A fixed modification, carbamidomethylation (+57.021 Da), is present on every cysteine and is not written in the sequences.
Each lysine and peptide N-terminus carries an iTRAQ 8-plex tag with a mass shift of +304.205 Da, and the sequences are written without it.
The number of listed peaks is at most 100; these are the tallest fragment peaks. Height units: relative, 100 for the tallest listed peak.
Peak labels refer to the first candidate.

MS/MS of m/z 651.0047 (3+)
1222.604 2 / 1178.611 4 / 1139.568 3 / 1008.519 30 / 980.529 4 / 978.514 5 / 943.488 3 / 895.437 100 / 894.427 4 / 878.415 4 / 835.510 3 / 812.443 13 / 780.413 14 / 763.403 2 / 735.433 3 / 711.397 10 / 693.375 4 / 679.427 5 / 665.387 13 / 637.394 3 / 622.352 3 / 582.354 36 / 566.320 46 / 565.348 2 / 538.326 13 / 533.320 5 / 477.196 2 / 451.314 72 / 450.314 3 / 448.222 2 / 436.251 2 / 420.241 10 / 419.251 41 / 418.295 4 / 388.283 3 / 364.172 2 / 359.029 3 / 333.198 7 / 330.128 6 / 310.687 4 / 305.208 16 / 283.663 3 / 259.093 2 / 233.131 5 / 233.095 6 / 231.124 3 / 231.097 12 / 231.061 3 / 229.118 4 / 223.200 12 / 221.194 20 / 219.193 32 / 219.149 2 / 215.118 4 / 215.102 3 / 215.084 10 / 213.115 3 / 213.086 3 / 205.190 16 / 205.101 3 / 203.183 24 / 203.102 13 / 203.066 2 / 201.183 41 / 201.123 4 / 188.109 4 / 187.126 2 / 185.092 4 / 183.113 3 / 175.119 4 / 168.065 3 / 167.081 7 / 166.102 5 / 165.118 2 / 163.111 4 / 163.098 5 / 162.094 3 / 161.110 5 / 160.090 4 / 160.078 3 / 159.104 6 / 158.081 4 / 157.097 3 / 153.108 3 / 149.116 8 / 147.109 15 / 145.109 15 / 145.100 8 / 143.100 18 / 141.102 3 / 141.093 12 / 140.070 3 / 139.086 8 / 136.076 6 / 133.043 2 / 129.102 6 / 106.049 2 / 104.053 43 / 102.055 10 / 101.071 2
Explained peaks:
ion	m/z
y1 +K	451.314
y2 +M	582.354
y3 +Q[Deamidated]	711.397
y4 +T	812.443
y5 +M	943.488
b1 +N	419.251
b2 +F	566.320
b3 +V	665.387
b4 +D	780.413
b5 +D	895.437
b6 +L	1008.519
b7 +M	1139.568
b5-17	878.415
b8-18	1222.604
a2	538.326
a3	637.394
a6	980.529
int DL-28	201.123
int DD-28	203.066
int TQ[Deamidated]-28	203.102
int MT-28	205.101
int TQ[Deamidated]-18	213.086
int MT-18	215.084
int VD	215.102
int DL	229.118
int DD	231.061
int TQ[Deamidated]	231.097
int MT	233.095
int VDD	330.128
int FVDD	477.196
imm M	104.053
tag ion	305.208
Rank 1: NFVDDLMTQ[Deamidated]MK
Probability correct: 0.99
Mods: deamidation on Q9
Elemental formula: C71[13C]14H139N19[15N]2O26S2
Mass error: -6.6 ppm
Intensity explained: 55%
Cleavages seen: 10 of 10
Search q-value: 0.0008
Protein match: Phasin family protein (MAE_54370, B0JGJ3)
Location: 45-55
Species: Microcystis aeruginosa
Residues whose order the peaks leave open: none

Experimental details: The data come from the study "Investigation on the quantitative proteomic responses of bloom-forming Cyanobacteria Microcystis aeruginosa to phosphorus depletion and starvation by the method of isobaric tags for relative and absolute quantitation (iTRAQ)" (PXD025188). This one is from Microcystis aeruginosa. The sample: strain: FACHB-905; material: cells; medium: BG-11 with varied phosphorus; time: 7 days; mixed conditions: phosphorus 5.4 mg/L (2 replicates), 0.054 mg/L (3 replicates), 0 mg/L (3 replicates); fraction: SCX fraction 6. Proteins were proteolysed with trypsin. Setup: Q Exactive HF, HCD.